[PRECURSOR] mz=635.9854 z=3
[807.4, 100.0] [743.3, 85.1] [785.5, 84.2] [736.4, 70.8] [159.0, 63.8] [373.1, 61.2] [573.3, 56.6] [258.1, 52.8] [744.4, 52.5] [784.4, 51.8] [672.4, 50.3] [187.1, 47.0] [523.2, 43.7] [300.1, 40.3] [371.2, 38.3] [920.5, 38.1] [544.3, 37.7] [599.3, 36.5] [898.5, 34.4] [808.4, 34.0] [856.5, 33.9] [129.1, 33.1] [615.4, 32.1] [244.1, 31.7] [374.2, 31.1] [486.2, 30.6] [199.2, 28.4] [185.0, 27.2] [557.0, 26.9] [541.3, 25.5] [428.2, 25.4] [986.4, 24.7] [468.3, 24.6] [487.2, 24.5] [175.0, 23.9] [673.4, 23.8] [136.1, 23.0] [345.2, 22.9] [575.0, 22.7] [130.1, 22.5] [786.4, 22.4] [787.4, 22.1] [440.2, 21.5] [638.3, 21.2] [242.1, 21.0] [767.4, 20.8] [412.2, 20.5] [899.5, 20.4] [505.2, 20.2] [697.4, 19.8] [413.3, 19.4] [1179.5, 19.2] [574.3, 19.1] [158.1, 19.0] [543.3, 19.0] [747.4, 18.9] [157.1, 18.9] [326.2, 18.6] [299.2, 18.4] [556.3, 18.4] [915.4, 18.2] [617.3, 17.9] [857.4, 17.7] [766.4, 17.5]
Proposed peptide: DAGEIIQGMAIAVNM[Oxidation]GATK [almost certain]
PTMs: oxidation on M15; Molecular formula: C79H136N22O28S2; Calculated monoisotopic mass: 1904.9336 Da; Mass error: +0.4 ppm; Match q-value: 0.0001; Source protein: Glutathione reductase (Tery_4747, Q10VM1); Residues: 408-426; Species: Trichodesmium erythraeum
Matched peaks:
- 129.1: y1-H2O
- 159.0: a2
- 187.1: b2
- 244.1: b3
- 345.2: a4
- 373.1: b4
- 468.3: b5-H2O
- 486.2: b5
- 505.2: y5-H2O
- 523.2: y5
- 541.3: b11-H2O++
- 599.3: b6
- 736.4: y7
- 767.4: b8-NH3 or y15++
- 784.4: b8
- 785.5: b16-H2O++
- 807.4: y8
- 808.4: y8 isotope
- 915.4: b9
- 920.5: y9
- 986.4: b10
- 1179.5: y12

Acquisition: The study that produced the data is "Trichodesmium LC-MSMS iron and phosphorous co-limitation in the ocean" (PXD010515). Source organism: Trichodesmium erythraeum IMS101. The sample: strain: IMS101. Proteins were subjected to digestion with trypsin. Instrument = Orbitrap Fusion. Low-resolution MS/MS; allow 0.5 m/z on fragment masses.